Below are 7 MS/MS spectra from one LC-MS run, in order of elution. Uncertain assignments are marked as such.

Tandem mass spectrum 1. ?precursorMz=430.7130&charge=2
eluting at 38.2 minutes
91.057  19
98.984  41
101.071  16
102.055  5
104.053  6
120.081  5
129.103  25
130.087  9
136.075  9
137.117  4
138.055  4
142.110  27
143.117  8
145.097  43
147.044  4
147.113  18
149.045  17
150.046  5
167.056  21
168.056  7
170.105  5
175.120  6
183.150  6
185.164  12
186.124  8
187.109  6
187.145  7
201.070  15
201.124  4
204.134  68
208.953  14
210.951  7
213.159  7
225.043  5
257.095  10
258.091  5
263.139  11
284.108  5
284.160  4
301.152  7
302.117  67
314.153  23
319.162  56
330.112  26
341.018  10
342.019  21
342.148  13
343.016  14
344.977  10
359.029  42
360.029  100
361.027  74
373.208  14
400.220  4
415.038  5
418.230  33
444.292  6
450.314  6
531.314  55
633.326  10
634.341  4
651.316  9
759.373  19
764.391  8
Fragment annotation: 147.11: y1; 204.13: y2; 319.16: y3; 418.23: y4; 531.31: y5; 759.37: y6; 330.11: b2; 129.10: y1-H2O; 130.09: y1-NH3; 186.12: y2-H2O; 187.11: y2-NH3; 301.15: y3-H2O; 400.22: y4-H2O; 302.12: a2
Likeliest peptide: TC[+125.0477]LVDGK
Chance of being right: 45%
Next best: TC[+125.0477]IVDGK (confidence 45%)
These differ only by I and L, which have the same mass.

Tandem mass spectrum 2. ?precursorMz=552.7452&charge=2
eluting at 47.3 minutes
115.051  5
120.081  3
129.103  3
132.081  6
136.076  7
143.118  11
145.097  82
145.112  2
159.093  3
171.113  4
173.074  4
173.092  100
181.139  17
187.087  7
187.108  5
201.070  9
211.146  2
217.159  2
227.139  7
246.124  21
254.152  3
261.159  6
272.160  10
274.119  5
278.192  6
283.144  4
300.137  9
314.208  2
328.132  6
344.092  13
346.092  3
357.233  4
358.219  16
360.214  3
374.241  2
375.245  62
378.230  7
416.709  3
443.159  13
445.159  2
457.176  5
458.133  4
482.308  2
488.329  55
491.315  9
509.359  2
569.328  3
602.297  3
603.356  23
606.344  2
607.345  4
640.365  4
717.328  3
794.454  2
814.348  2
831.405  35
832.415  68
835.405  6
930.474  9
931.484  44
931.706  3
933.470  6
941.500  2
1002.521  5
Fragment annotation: 261.16: y2; 374.24: y3; 602.30: y4; 717.33: y5; 274.12: b2; 129.10: y1-H2O; 814.35: y6-NH3; 246.12: a2; 159.09: immonium W
Likeliest peptide: SWNDC[+125.0477]LNK
Chance of being right: 90%
Source protein: FACT complex subunit SPT16 (SUPT16H, Q9Y5B9)

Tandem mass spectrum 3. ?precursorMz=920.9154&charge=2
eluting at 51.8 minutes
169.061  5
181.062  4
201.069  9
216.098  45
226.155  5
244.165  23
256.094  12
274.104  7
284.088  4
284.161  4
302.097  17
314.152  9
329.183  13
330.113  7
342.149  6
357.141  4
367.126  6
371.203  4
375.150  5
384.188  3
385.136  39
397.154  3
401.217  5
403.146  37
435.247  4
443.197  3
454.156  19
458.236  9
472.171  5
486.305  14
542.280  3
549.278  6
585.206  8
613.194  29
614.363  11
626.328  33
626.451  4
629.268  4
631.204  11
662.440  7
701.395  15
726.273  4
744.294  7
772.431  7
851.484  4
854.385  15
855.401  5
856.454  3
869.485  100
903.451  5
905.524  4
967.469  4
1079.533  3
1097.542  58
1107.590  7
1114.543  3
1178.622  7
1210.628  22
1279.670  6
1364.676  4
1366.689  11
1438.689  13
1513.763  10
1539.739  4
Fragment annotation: 244.17: y2; 486.31: y3; 614.36: y5; 701.40: y6; 772.43: y7; 869.49: y8; 435.25: y8++; 1097.54: y9; 549.28: y9++; 1210.63: y10; 1438.69: y11; 1539.74: y12; 302.10: b3; 403.15: b4; 631.20: b5; 744.29: b6; 226.16: y2-H2O; 851.48: y8-H2O; 1079.53: y9-H2O; 169.06: b2-H2O; 284.09: b3-H2O; 385.14: b4-H2O; 613.19: b5-H2O; 726.27: b6-H2O; 274.10: a3; 375.15: a4; 216.10: internal ASG; 314.15: internal C[+125.0477]L-CO; 330.11: internal TC[+125.0477]; 342.15: internal C[+125.0477]L; 371.20: internal GAK[+114.0429]; 384.19: internal PASGA; 397.15: internal C[+125.0477]PA; 443.20: internal TC[+125.0477]L; 458.24: internal SGAK[+114.0429]; 626.33: internal PASGAK[+114.0429]
Likeliest peptide: [+42.0106]-SGDTC[+125.0477]LC[+125.0477]PASGAK[+114.0429]PK
Chance of being right: 90%
Source protein: BTB/POZ domain-containing adapter for CUL3-mediated RhoA degradation protein 2 (TNFAIP1, Q13829)

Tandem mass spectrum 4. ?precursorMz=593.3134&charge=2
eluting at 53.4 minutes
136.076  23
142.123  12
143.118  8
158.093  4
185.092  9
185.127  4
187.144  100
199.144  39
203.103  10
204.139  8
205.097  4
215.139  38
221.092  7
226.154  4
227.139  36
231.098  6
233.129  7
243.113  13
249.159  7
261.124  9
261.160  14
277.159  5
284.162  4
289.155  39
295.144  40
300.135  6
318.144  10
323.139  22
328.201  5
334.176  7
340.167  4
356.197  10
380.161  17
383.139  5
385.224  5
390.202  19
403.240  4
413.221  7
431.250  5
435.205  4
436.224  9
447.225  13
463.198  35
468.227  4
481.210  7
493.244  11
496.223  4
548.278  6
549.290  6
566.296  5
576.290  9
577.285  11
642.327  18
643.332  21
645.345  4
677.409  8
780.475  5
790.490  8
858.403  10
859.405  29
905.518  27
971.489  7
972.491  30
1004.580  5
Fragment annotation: 642.33: y5; 858.40: y7; 971.49: y8; 215.14: b2; 187.14: a2
Likeliest peptide: TLISEPC[+125.0477]GIK
Chance of being right: 90%
Source protein: Protein arginine N-methyltransferase 3 (PRMT3, O60678)

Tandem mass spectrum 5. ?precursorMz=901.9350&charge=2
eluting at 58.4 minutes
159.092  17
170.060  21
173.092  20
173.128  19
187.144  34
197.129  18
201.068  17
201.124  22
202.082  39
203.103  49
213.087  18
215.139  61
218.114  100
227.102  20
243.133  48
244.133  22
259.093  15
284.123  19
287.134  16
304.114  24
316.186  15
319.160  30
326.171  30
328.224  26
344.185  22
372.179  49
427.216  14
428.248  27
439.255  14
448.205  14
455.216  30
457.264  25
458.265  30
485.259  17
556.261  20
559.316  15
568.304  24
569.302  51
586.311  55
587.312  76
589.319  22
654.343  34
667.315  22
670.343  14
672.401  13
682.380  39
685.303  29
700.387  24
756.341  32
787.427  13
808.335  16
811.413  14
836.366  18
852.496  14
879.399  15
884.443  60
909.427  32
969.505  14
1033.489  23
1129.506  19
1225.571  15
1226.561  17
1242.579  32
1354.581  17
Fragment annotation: 218.11: y2; 319.16: y3; 448.21: y4; 202.08: b2; 1129.51: b8; 1242.58: b9
Likeliest peptide: NSETK[+114.0429]NLC[+125.0477]LLETAQ
Chance of being right: 90%
Source protein: Chemerin-like receptor 2 (CMKLR2, P46091)

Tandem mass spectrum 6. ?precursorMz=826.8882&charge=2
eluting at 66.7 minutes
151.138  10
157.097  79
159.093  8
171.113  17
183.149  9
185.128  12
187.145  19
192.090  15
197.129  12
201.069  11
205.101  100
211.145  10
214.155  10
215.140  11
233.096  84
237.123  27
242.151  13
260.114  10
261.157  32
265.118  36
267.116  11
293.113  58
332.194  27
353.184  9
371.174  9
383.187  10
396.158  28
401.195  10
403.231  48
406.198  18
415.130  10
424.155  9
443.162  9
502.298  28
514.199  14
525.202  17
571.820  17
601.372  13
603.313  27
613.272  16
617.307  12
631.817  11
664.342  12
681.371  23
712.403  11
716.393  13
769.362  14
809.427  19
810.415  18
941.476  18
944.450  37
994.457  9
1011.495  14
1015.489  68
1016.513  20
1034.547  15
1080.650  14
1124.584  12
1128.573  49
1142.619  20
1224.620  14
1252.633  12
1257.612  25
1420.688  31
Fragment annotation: 261.16: y2; 332.19: y3; 403.23: y4; 502.30: y5; 601.37: y6; 716.39: y7; 944.45: y8; 1015.49: y9; 1128.57: y10; 1257.61: y11; 1420.69: y12; 233.10: b2; 396.16: b3; 525.20: b4; 205.10: a2; 171.11: internal VA; 185.13: internal LA; 242.15: internal VAA; 265.12: internal YE-CO; 293.11: internal YE; 406.20: internal YEL; 415.13: internal AC[+125.0477]D; 424.16: internal MYE; 443.16: internal C[+125.0477]DV; 514.20: internal AC[+125.0477]DV
Likeliest peptide: TMYELAC[+125.0477]DVVAANK
Chance of being right: 90%
Source protein: Protein arginine N-methyltransferase 9 (PRMT9, Q6P2P2)

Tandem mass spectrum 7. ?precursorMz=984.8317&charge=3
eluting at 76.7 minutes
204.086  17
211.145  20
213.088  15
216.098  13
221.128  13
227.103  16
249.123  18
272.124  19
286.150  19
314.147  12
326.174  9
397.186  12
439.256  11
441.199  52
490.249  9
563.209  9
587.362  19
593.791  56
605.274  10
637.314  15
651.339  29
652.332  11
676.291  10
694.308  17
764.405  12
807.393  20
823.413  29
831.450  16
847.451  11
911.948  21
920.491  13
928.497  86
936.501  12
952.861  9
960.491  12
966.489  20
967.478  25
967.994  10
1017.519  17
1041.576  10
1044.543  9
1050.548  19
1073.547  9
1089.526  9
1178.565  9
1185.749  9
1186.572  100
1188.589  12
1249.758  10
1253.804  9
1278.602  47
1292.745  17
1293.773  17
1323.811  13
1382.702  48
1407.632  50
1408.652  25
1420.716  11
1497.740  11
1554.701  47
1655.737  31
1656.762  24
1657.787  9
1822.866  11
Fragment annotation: 587.36: y4; 960.49: y7; 1089.53: y8; 1186.57: y9; 593.79: y9++; 1382.70: y11; 1497.74: y12; 1822.87: y15; 911.95: y15++; 1073.55: y18++; 694.31: b7; 807.39: b8; 1017.52: b10; 676.29: b7-H2O; 326.17: internal LPD; 439.26: internal LPDI; 441.20: internal PDID; 651.34: internal PLPDID
Likeliest peptide: LSADSGYIIPLPDIDPVPEEEDLGK(+114.04)R
Chance of being right: 90%
Modified residues: a diglycine remnant of ubiquitin on K25; Theoretical neutral mass: 2951.4764 Da; Source protein: Platelet-derived growth factor receptor alpha (PDGFRA, P16234)

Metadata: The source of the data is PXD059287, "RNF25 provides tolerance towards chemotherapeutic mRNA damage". Species of origin: Homo sapiens. Recorded for this sample: strain: HAP1; material: cells; dose: 5 µM; time: 4 hours; extract: diGly (ubiquitin remnant) peptide enrichment. Digestion protease: trypsin. Mass spectrometer: Q Exactive Plus. Fragmentation method: HCD.